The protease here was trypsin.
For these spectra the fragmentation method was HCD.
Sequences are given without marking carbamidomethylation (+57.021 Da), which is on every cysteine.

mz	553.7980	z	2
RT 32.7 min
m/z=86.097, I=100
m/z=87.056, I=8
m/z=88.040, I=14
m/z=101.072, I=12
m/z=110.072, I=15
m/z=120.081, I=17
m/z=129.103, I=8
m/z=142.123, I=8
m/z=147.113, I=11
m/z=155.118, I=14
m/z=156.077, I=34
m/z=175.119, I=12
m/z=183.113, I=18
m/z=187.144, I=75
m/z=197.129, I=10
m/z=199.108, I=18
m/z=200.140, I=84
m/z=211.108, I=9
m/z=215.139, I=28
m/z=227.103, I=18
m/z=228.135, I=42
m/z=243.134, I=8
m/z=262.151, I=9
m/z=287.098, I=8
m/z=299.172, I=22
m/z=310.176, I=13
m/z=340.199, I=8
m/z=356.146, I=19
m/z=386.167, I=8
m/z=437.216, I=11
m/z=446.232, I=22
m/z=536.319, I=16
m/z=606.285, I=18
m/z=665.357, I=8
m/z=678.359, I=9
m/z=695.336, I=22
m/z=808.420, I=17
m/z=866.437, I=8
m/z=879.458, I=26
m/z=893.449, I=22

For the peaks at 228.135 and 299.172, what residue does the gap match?
Subtraction gives 71.037, which matches the residue mass of alanine (A) (71.037).

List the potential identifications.
  NLAIGDNVYK (prob. 99%)

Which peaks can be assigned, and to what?
86.097 Imm-L/I
87.056 a1
88.040 Imm-D
129.103 y1-H2O
147.113 y1
200.140 a2
211.108 b2-NH3
228.135 b2
287.098 internal GDN
299.172 b3
310.176 y2
386.167 internal GDNV
695.336 y6
808.420 y7
879.458 y8